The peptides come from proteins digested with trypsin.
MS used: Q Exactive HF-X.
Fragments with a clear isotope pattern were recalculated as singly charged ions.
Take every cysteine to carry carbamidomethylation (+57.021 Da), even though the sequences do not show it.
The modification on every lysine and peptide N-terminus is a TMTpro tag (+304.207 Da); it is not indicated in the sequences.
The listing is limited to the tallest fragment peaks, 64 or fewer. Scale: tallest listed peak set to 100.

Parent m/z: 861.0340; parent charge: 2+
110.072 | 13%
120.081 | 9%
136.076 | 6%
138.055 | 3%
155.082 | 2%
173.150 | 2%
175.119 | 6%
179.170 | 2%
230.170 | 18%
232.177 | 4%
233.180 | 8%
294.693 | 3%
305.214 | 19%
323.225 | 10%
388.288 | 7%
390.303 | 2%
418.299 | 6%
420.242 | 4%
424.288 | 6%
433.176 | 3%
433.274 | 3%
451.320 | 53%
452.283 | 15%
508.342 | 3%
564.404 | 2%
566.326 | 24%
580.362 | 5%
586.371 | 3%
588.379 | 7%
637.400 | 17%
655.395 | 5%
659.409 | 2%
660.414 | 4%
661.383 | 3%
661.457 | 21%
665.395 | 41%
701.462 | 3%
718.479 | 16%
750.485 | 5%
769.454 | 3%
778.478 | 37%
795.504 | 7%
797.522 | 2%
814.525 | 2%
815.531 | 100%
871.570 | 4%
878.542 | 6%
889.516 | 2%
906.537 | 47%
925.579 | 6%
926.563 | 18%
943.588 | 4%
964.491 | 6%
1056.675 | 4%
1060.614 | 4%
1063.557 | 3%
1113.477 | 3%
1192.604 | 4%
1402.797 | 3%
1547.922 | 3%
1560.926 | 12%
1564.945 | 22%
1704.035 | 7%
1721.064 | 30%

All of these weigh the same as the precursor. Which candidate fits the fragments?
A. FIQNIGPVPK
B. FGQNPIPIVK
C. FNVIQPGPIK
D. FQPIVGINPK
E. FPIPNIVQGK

The answer is C.

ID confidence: almost certain, 99%
Ion assignments: 120.081 [immonium F], 155.082 [int. PG], 305.214 [whole tag], 424.288 [a1], 451.320 [y1], 452.283 [b1], 564.404 [y2], 566.326 [b2], 637.400 [a3], 661.457 [y3], 665.395 [b3], 718.479 [y4], 750.485 [a4], 778.478 [b4], 815.531 [y5], 878.542 [a5], 889.516 [b5-NH3], 906.537 [b5], 926.563 [y6-NH3], 943.588 [y6], 1056.675 [y7], 1060.614 [b7], 1721.064 [parent]